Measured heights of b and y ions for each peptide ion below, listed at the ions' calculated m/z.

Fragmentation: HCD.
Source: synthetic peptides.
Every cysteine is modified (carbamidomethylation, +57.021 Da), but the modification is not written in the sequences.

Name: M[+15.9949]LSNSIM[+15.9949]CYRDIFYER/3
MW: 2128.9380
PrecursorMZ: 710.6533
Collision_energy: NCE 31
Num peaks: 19
175.12 49 y1
261.13 63 b2
304.16 3 y2
348.16 17 b3
467.22 8 y3
499.76 3 y7++
549.23 3 b5
581.29 12 y8++
614.29 12 y4
661.30 27 y9++
662.32 17 b6
727.38 27 y5
734.82 34 y10++
791.36 19 y11++
834.88 31 y12++
842.40 10 y6
891.90 34 y13++
935.42 100 y14++
991.96 14 y15++

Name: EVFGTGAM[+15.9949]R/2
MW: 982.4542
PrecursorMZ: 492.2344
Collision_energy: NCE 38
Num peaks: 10
175.12 88 y1
229.12 44 b2
276.13 5 y5++
322.15 7 y2
393.19 12 y3
450.21 68 y4
551.26 39 y5
591.28 7 b6
608.28 100 y6
755.35 51 y7

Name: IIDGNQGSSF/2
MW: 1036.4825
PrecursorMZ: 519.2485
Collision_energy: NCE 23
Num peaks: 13
166.09 100 y1
227.18 35 b2
253.12 79 y2
340.15 3 y3
342.20 5 b3
397.17 8 y4
513.27 6 b5
525.23 10 y5
641.33 16 b6
698.35 8 b7
785.38 18 b8
811.32 16 y8
872.41 16 b9

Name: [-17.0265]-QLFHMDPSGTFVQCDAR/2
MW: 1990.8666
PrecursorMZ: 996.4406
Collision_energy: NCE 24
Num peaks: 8
246.16 2 y2
509.25 2 b4
640.29 2 b5
755.32 6 b6
810.85 1 y14++
996.42 100 b9
1237.56 6 y11
1352.59 2 y12

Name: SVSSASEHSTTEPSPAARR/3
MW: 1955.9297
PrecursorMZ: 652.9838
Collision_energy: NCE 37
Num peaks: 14
175.12 30 y1
187.11 35 b2
329.19 10 y6++
377.72 20 y7++
543.29 8 y10++
570.35 12 y5
586.80 16 y11++
655.33 40 y12++
719.86 11 y13++
754.43 23 y7
763.37 21 y14++
798.89 21 y15++
842.41 25 y16++
885.92 100 y17++

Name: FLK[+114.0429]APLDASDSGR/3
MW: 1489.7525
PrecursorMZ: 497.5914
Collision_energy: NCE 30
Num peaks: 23
175.12 7 y1
232.14 4 y2
261.12 4 y5++
261.16 20 b2
287.67 3 b4++
296.64 3 y6++
319.17 55 y3
336.20 7 b5++
434.20 49 y4
459.22 13 y9++
494.74 3 y10++
503.30 12 b3
521.23 93 y5
574.33 27 b4
592.27 64 y6
615.81 8 y11++
671.39 5 b5
707.30 100 y7
784.47 5 b6
820.38 12 y8
899.50 8 b7
917.43 37 y9
988.47 6 y10

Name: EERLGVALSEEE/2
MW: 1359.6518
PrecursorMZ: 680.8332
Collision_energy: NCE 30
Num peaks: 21
148.06 41 y1
259.09 100 b2
277.10 29 y2
378.21 5 b7++
406.15 4 y3
415.19 7 b3
434.75 7 b8++
478.26 4 b9++
493.18 13 y4
528.28 5 b4
542.79 2 b10++
585.30 5 b5
606.26 5 y5
677.30 3 y6
684.37 31 b6
755.40 45 b7
868.49 79 b8
955.52 39 b9
1084.56 58 b10
1102.57 4 y10
1213.61 18 b11

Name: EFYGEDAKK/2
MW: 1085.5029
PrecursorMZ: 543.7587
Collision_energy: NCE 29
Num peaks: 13
147.11 19 y1
275.21 9 y2
277.12 28 b2
324.17 5 y6++
346.24 13 y3
405.70 52 y7++
461.27 15 y4
479.24 12 y8++
590.31 15 y5
647.34 98 y6
810.40 100 y7
940.40 4 b8
957.47 4 y8

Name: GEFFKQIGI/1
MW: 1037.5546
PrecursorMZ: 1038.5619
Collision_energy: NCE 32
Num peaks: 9
187.07 22 b2
189.12 5 y2
334.14 100 b3
481.21 21 b4
558.36 20 y5
609.30 10 b5
705.43 4 y6
737.36 90 b6
850.45 32 b7

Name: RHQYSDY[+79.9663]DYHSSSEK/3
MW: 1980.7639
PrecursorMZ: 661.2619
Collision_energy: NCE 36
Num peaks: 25
147.11 85 y1
211.62 18 b3++
276.16 19 y2
293.15 7 b4++
294.17 49 b2
336.66 5 b5++
337.66 38 y6++
363.19 24 y3
394.18 33 b6++
419.19 21 y7++
422.23 48 b3
450.22 28 y4
537.25 100 y5
573.21 42 b8++
585.29 24 b4
598.22 7 y9++
672.32 10 b5
674.31 54 y6
723.27 36 b10++
766.78 16 b11++
787.35 70 b6
837.37 16 y7
952.40 8 y8
1145.40 84 b8
1308.47 52 b9

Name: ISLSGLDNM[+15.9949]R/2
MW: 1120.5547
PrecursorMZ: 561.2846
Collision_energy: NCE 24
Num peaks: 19
175.12 2 y1
201.12 44 b2
314.21 6 b3
322.15 2 y2
361.17 1 y6++
401.24 15 b4
404.68 10 y7++
436.20 9 y3
458.26 5 b5
461.23 57 y8++
504.74 16 y9++
551.22 30 y4
571.34 4 b6
664.31 15 y5
686.37 2 b7
721.33 64 y6
808.36 100 y7
921.45 41 y8
1008.48 36 y9

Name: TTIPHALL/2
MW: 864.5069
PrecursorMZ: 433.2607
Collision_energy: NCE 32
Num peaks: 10
132.10 14 y1
203.10 51 b2
245.19 8 y2
275.65 11 b5++
311.17 5 b6++
453.28 42 y4
550.33 100 y5
621.34 6 b6
663.42 32 y6
764.47 5 y7

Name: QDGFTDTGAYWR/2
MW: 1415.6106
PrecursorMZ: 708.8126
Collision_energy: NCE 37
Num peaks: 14
175.12 39 y1
244.09 22 b2
301.11 15 b3
361.20 17 y2
448.18 2 b4
524.26 18 y3
595.30 11 y4
652.32 41 y5
753.37 100 y6
868.39 49 y7
969.44 60 y8
1116.51 9 y9
1173.53 32 y10
1288.56 11 y11

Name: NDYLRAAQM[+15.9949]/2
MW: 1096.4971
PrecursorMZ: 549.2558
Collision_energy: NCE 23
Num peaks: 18
166.05 100 y1
230.08 84 b2
294.11 42 y2
365.15 21 y3
393.14 76 b3
434.72 18 y7++
436.19 19 y4
466.73 10 b8++
492.23 10 y8++
506.22 13 b4
592.29 74 y5
662.33 24 b5
705.37 95 y6
733.36 18 b6
804.40 71 b7
868.43 95 y7
932.46 95 b8
983.46 8 y8